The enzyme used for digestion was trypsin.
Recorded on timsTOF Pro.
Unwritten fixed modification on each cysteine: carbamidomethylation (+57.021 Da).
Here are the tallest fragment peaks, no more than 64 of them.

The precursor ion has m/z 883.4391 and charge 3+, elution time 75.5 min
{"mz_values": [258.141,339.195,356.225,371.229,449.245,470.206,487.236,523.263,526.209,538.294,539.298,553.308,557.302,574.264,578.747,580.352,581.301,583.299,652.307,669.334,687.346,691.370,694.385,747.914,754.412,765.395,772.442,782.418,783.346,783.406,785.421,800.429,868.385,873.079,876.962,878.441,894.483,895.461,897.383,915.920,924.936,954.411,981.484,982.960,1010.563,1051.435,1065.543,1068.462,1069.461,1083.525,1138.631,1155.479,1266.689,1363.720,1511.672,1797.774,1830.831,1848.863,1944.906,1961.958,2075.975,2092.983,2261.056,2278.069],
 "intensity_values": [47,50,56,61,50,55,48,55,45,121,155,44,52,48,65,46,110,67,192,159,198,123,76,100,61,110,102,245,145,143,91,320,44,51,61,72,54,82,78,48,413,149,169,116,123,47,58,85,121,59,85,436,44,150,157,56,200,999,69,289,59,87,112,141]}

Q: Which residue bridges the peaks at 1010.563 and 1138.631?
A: Difference 128.068, in line with glutamine (Q) (residue mass 128.059).

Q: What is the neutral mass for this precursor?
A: A neutral mass of 2647.295 Da follows from (m/z − 1.00728) × 3.

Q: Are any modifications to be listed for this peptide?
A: Modifications to report: none.

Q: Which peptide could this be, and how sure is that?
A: SIGINAMLPIQQNLSNGNMEANYR
Match confidence: very strong, 99%

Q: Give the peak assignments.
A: 1848.863 (y16), 1155.479 (y10), 924.936 (y16^2+), 800.429 (b8), 1961.958 (y17), 782.418 (b8-18), 1830.831 (y16-18), 687.346 (b7), 652.307 (y5), 981.484 (y17^2+), 669.334 (b7-18), 1363.720 (b13-17), 954.411 (y8), 783.346 (y6), 783.406 (b8-17), 2278.069 (y20), 1010.563 (b10), 538.294 (b6-18), 2261.056 (y20-17), 581.301 (int. PIQQN), 772.442 (a8), 2092.983 (y18), 1068.462 (y9), 1138.631 (b11), 897.383 (y7), 694.385 (int. PIQQNL), 1944.906 (y17-17), 371.229 (b4), 2075.975 (y18-17), 523.263 (y4), 915.920 (y16-18^2+), 258.141 (b3), 1051.435 (y9-17), 526.209 (y9-17^2+), 1266.689 (b12)

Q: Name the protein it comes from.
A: Transporter (SAMN05444388_102590, A0A1M5JLB0), residues 287 to 310.

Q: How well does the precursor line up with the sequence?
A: Theoretical m/z = 883.4355, thus error = +4.1 ppm.

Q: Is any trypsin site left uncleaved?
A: None present.